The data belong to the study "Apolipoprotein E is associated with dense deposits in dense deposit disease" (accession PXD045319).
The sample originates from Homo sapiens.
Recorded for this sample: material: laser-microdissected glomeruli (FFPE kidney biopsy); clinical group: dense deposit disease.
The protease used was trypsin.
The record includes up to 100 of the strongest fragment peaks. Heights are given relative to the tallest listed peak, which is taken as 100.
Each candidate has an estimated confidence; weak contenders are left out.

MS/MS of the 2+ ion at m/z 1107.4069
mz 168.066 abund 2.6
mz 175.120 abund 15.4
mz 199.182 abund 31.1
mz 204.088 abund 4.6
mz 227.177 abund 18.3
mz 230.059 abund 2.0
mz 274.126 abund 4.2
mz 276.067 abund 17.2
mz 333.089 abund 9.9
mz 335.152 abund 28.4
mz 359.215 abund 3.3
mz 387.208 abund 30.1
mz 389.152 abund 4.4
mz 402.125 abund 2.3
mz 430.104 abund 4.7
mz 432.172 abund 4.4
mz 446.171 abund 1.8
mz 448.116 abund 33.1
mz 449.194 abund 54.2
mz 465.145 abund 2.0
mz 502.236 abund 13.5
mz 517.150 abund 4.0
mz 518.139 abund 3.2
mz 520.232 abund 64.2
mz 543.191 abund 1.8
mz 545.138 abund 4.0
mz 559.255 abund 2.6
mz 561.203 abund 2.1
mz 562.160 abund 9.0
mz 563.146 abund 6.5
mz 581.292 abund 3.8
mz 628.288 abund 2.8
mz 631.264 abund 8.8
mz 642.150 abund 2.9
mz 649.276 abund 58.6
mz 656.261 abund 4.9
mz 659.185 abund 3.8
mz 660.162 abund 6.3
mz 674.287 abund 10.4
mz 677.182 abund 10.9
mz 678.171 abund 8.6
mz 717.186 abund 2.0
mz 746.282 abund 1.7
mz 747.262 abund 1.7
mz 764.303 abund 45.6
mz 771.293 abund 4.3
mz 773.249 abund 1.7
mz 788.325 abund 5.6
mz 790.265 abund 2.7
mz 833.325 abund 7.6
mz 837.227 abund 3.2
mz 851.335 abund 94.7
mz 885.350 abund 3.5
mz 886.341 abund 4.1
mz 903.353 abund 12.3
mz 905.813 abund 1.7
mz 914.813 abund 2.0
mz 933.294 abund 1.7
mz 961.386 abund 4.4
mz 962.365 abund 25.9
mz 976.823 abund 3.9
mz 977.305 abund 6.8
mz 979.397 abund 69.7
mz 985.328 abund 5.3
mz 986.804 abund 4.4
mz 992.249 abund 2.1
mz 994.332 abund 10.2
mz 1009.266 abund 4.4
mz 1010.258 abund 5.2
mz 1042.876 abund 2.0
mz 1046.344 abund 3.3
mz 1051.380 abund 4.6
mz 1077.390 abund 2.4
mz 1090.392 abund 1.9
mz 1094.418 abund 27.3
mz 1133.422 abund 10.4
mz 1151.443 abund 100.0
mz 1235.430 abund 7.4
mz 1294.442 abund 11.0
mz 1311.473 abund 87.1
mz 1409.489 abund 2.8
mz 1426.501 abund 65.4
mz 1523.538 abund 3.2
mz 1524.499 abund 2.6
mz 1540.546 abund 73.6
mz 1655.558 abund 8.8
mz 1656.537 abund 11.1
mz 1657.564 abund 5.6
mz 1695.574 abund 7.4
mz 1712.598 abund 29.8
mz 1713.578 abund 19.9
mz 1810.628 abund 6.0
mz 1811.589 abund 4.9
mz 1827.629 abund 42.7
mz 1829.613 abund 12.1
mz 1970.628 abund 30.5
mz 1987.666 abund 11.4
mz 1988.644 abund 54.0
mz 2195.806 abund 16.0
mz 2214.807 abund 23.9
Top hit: LLC(cam)N(deam)GDNDC(cam)GDQSDEANC(cam)R
Confidence: 99%
Chemical formula: C81H128N28O39S3
Calculated mass: 2212.8056 Da
Error: -2.9 ppm
Intensity explained: 80%
Protein: Complement component C8 beta chain (C8B, P07358)
Residues: 138-156
Taxon: Homo sapiens
Observed mass: 2212.799 Da
Order not fixed by the main ion series: none
Peak identities: y10 = 1151.44 | y7 = 851.34 | y11 = 1311.47 | y13 = 1540.55 | y8 = 979.40 | y12 = 1426.50 | y4 = 520.23 | y5 = 649.28 | y3 = 449.19 | y6 = 764.30 | y16 = 1827.63 | int. C(cam)N(deam)GD = 448.12 | a2 = 199.18 | y17-17 = 1970.63 | b3 = 387.21 | y15 = 1712.60 | y2 = 335.15 | y9 = 1094.42 | y8-17 = 962.37 | b2 = 227.18 | int. C(cam)N(deam) = 276.07 | y1 = 175.12 | b4 = 502.24 | b8 = 903.35 | y17 = 1987.67 | y11-17 = 1294.44 | y10-18 = 1133.42 | b6 = 674.29 | y17(2+) = 994.33 | int. C(cam)N(deam)G = 333.09 | y5-18 = 631.26 | y14 = 1655.56 | y7-18 = 833.33 | b11 = 1235.43 | y15-17 = 1695.57 | b7 = 788.33 | y17-18(2+) = 985.33 | int. LC(cam)N(deam) = 389.15 | y8-18 = 961.39 | y3-17 = 432.17 | b7-17 = 771.29 | int. LC(cam) = 274.13 | b8-18 = 885.35 | a3 = 359.22 | y13-17 = 1523.54 | y12-17 = 1409.49 | b5 = 559.26 | y9-17 = 1077.39 | int. N(deam)GDN = 402.13 | int. LC(cam)N(deam)G = 446.17 | y6-18 = 746.28 | y16-17(2+) = 905.81